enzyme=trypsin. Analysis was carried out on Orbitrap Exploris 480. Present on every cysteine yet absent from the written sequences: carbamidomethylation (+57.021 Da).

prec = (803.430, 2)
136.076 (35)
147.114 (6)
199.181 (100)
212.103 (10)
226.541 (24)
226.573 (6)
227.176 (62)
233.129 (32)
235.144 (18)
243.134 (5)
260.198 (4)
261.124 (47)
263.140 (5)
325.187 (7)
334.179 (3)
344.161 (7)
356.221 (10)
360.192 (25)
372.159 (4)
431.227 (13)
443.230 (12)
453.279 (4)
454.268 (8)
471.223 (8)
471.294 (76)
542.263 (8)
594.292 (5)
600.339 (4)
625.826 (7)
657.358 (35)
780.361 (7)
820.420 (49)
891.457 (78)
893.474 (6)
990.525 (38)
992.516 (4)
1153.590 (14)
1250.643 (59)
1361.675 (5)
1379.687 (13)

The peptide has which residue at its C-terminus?
Lysine [K].

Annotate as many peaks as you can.
147.114 is y1 +K | 260.198 is y2 +L | 471.294 is y4 +PN | 600.339 is y5 +E | 657.358 is y6 +G | 820.420 is y7 +Y | 891.457 is y8 +A | 990.525 is y9 +V | 1153.590 is y10 +Y | 1250.643 is y11 +P | 625.826 is y11(2+) | 1379.687 is y12 +E | 227.176 is b2 +LI | 356.221 is b3 +E | 454.268 is y4-NH3 | 1361.675 is y12-H2O | 199.181 is a2 | 212.103 is PN internal | 233.129 is PY-CO internal | 235.144 is YV-CO internal | 243.134 is IE internal | 261.124 is PY internal | 263.140 is YV internal | 325.187 is PNL internal | 334.179 is YVA internal | 360.192 is PYV internal | 431.227 is PYVA internal | 594.292 is PYVAY internal | 136.076 is imm. Y

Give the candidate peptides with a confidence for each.
LIEPYVAYGEPNLK
Conf.: 99%

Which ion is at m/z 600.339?
m/z 600.339 is labelled y5, which refers to the last 5 residues (EPNLK), charge 1+.

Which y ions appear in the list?
y1, y2, y4, y5, y6, y7, y8, y9, y10, y11 and y12.

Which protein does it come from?
60S ribosomal protein L7 (FOMPIDRAFT_1024565, S8E162, Fomitopsis schrenkii), residues 136 to 149.